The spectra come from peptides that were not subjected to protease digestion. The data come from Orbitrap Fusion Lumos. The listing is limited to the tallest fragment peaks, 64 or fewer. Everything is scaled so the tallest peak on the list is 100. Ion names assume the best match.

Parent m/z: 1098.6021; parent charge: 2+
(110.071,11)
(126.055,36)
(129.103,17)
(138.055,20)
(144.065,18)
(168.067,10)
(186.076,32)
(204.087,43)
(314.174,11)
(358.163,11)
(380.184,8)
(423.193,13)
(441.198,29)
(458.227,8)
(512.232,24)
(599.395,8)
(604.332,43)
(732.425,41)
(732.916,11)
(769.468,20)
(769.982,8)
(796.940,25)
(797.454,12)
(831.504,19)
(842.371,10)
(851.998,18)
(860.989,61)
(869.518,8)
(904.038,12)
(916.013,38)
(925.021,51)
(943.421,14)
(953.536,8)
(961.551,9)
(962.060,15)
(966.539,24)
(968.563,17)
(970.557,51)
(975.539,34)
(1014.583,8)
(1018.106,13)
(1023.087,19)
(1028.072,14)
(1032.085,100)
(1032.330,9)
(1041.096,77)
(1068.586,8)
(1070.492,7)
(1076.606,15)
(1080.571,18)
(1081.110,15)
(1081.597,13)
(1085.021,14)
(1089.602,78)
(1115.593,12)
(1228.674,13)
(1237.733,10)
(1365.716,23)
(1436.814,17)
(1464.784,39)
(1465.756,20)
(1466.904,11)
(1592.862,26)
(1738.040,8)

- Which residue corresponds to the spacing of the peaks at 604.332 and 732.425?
  The distance between the peaks is 128.093, which fits the residue mass of lysine (K), 128.095.

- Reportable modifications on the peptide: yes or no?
  Yes, specifically acetylation on the N-terminus.

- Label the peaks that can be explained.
  y5 at 604.332 | y6 at 732.425 | y7 at 831.504 | y8 at 968.563 | y10 at 1237.733 | y12 at 1466.904 | y13 2+ at 769.468 | y15 2+ at 869.518 | y17 2+ at 970.557 | y18 2+ at 1028.072 | b3 at 358.163 | b11 at 1228.674 | b12 at 1365.716 | b13 at 1464.784 | b14 at 1592.862 | b14 2+ at 796.940 | b15 2+ at 860.989 | b16 2+ at 925.021 | b17 2+ at 975.539 | b18 2+ at 1032.085 | y4-H2O at 458.227 | y17-H2O 2+ at 961.551 | b4-H2O at 441.198 | b5-H2O at 512.232 | b15-H2O 2+ at 851.998 | b16-H2O 2+ at 916.013 | b17-H2O 2+ at 966.539 | b18-H2O 2+ at 1023.087 | prec-H2O 2+ at 1089.602 | imm(H) at 110.071 | y17-H2O 2+ 13C at 962.060

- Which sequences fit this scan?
  1) (+42.01)-VDTTAEATKRLHVKKQTLD (confident)

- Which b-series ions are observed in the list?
  b3, b11, b12, b13, b14, b15, b16, b17 and b18.

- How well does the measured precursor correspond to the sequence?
  m/z (calc) = 1098.6028; error = -0.6 ppm.